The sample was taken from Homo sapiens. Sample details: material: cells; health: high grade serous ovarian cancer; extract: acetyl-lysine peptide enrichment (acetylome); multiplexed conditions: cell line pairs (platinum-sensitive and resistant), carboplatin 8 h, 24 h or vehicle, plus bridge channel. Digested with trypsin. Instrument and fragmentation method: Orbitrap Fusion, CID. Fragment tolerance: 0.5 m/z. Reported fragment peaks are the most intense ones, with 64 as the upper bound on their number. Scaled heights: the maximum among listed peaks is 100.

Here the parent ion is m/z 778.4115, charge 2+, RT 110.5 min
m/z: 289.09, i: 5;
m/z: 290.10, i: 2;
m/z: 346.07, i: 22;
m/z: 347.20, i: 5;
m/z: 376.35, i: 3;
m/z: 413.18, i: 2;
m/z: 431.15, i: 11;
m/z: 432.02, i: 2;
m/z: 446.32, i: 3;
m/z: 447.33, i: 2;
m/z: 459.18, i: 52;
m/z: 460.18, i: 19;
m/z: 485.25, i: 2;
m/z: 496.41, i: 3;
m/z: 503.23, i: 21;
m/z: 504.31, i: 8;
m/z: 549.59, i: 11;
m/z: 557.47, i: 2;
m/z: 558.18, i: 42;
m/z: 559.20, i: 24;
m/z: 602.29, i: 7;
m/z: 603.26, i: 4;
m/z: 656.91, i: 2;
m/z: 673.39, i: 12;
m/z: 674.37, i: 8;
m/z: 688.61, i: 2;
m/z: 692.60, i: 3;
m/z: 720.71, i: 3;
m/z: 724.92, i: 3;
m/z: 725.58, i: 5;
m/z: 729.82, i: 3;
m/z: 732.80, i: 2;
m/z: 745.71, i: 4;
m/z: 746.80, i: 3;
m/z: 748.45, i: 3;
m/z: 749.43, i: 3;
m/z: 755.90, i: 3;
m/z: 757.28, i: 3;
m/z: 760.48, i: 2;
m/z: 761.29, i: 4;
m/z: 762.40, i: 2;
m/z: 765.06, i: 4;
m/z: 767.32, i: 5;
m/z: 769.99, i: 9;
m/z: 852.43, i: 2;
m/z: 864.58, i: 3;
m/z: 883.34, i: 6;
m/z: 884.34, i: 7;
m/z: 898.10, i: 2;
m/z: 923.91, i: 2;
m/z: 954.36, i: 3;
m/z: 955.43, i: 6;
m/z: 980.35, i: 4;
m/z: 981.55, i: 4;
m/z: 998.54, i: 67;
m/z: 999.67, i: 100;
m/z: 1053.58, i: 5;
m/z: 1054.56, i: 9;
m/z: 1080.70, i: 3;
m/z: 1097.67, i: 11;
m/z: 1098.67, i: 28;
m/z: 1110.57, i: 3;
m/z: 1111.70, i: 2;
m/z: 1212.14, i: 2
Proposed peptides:
* (+42.01)-MDGIVPDIAVGTK(+42.01)R | 99%
Intensity explained: 51%
Bonds covered: 8 of 13
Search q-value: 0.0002
Neutral mass: 1554.808 Da
Order not shown by the fragments: M1-D2, P6-I8, T12-R14
Peak labels:
* 998.54 = y9
* 459.18 = b4
* 558.18 = b5
* 346.07 = b3
* 503.23 = y4
* 460.18 = b4 isotope
* 673.39 = y6
* 431.15 = a4
* 549.59 = y10++
* 1097.67 = y10
* 504.31 = y4 isotope
* 602.29 = y5
* 883.34 = b8
* 1053.58 = b10
* 289.09 = b2
* 954.36 = b9
* 446.32 = y3
* 1110.57 = b11
* 485.25 = y4-H2O
* 1111.70 = b11 isotope